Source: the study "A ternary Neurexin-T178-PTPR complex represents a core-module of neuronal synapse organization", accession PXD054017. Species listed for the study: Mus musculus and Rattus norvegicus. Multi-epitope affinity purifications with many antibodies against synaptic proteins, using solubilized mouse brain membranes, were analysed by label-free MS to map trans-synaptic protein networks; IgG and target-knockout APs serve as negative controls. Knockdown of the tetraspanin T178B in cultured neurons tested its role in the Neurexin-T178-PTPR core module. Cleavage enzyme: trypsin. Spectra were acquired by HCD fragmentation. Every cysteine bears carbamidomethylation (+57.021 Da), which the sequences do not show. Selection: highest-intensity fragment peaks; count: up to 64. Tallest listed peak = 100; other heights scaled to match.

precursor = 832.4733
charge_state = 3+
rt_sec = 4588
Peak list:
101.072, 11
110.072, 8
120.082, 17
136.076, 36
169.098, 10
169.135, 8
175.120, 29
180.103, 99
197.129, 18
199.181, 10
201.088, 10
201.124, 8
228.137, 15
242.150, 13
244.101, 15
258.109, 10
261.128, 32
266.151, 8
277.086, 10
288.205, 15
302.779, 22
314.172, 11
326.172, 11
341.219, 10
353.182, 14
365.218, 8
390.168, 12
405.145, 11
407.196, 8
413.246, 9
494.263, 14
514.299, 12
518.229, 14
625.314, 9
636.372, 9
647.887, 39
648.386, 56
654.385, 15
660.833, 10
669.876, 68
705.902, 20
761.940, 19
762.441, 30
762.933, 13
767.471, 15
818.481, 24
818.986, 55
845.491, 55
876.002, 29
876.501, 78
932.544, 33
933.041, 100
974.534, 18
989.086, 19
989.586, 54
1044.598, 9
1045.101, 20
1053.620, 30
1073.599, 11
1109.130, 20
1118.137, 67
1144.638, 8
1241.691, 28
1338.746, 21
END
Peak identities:
| m/z | ion |
|---|---|
| 175.120 | y1 +R |
| 288.205 | y2 +I |
| 845.491 | y7 |
| 974.534 | y8 +E |
| 1073.599 | y9 +V |
| 1144.638 | y10 +A |
| 1241.691 | y11 +P |
| 1338.746 | y12 +P |
| 669.876 | y12(2+) |
| 201.088 | b2 +EA |
| 314.172 | b3 +L |
| 654.385 | b6 +VQL |
| 767.471 | b7 +I |
| 636.372 | b6-H2O |
| 266.151 | int. PPA |
| 326.172 | int. VEP |
| 341.219 | int. LVQ |
| 365.218 | int. PPAV |
| 494.263 | int. PPAVE |
| 101.072 | immonium Q |
| 120.082 | immonium F |
| 136.076 | immonium Y |
Shortlist:
1. EALVQLIVQYPPAVEPAFLEIR	very strong, 99%
PTMs: none | Chemical formula: C118H187N27O32 | Precursor mass error: +5.8 ppm | Explained intensity: 28% | Cleavages seen: 12 of 21 | Order not fixed by the main ion series: E1-A2, V4-L6, V8-Y10, P16-E20